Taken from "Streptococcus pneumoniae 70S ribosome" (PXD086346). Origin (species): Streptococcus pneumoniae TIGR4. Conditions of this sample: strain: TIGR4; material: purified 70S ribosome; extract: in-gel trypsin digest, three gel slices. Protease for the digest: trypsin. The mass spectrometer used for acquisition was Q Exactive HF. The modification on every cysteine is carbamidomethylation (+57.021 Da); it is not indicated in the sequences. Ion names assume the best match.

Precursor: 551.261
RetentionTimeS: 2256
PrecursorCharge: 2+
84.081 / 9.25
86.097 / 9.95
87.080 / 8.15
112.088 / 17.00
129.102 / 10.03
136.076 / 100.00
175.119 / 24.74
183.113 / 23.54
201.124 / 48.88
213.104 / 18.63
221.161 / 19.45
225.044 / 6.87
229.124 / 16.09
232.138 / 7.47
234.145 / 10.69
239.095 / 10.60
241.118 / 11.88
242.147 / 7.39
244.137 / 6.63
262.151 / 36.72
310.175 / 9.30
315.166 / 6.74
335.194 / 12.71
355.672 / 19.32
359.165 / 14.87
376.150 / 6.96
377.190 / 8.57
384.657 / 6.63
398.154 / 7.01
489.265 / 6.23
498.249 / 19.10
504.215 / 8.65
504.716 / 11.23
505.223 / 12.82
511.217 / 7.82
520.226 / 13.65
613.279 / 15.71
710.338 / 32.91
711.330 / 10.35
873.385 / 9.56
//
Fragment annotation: {"imm. K-NH3": 84.081, "y1-H2O": 129.102, "imm. Y": 136.076, "a2": 201.124, "y2": 234.145, "y4-NH3++": 241.118, "y3": 335.194, "y6++": 355.672, "internal-YPD": 376.150, "y4": 498.249, "y5": 613.279, "y6": 710.338, "y7": 873.385}
Top candidate: EVYPDYTSK (99%)
Molecular formula: C50H72N10O18; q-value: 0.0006